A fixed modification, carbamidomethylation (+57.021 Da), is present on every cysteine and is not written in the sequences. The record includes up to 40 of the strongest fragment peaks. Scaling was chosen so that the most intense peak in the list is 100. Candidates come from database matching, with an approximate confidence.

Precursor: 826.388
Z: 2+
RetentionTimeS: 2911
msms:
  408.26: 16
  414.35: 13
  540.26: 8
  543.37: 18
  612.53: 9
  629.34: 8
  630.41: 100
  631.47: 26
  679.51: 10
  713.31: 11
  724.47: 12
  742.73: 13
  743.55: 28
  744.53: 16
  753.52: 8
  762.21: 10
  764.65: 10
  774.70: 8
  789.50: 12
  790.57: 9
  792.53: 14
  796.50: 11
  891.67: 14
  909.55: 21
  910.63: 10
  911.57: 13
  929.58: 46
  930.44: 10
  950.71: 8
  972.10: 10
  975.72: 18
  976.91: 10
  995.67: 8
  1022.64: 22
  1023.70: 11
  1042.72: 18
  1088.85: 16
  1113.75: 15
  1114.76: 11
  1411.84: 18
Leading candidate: MFEMALDAISEQTR[Label:13C(6)15N(4)], very high
Modifications: a heavy SILAC label on R14 | Elemental formula: C63[13C]6H112N14[15N]4O24S2 | Calculated mass: 1650.7621 Da | Share of listed intensity explained: 63% | Bonds covered: 8 of 13 | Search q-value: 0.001 | Protein: Nicotinamide/nicotinic acid mononucleotide adenylyltransferase 1 (NMA1, Q06178) | Protein's organism: Saccharomyces cerevisiae | Observed mass: 1650.761 Da
Peak identities: b3 408.26, y3 414.35, y4 543.37, y5 630.41, y5 M+1 631.47, y6 743.55, y6 M+1 744.53, y7-H2O 796.50, b8 909.55, b8 M+1 910.63, y8-H2O 911.57, y8 929.58, y8 M+1 930.44, b9 1022.64, b9 M+1 1023.70, y9 1042.72, y10 1113.75, y10 M+1 1114.76

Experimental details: The biological source of the sample is Saccharomyces cerevisiae. Recorded for this sample: material: cells; medium: synthetic complete medium (SILAC light/heavy); time: early logarithmic phase. Protein cleavage by trypsin. Fragmentation by CID; spectra measured on LTQ Orbitrap Velos. The fragment scans are low resolution (about ±0.5 m/z).